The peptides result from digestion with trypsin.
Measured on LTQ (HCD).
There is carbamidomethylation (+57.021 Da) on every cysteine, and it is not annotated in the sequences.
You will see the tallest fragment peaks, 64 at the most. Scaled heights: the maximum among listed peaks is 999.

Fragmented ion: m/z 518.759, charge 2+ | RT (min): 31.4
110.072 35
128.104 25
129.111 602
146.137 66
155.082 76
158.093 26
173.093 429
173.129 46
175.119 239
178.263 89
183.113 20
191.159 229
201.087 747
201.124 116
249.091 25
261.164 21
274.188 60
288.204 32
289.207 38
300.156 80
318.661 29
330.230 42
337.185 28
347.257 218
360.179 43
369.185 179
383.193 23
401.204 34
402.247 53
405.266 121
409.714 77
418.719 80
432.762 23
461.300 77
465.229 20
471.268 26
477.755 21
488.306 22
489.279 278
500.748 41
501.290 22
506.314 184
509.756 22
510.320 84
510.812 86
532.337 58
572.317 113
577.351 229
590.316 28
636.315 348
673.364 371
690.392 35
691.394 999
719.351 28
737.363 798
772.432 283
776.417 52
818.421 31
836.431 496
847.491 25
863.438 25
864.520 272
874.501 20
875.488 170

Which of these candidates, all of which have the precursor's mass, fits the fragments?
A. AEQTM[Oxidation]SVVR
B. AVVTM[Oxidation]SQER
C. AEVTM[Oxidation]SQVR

Candidate C. For the b and y ions, the match counts are 5 for A, 1 for B and 13 for C.

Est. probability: 0.99
Assigned peaks: y6 737.363; b2 201.087; y7 836.431; a2 173.093; y6-CH4SO 673.364; y5 636.315; y7-CH4SO 772.432; y4 489.279; y1 175.119; y6++ 369.185; int VT 201.124; y5-CH4SO 572.317; y7++ 418.719; b3 300.156; y7-H2O++ 409.714; y2 274.188; y3 402.247; int VT-CO 173.129; y6-H2O++ 360.179; b4 401.204; y7-H2O 818.421; y5++ 318.661; y6-H2O 719.351; y6-CH4SO++ 337.185; y1-NH3 158.093; y4-H2O 471.268; int TM[Oxidation] 249.091; b4-H2O 383.193; parent-H2O++ 509.756; int VT-H2O 183.113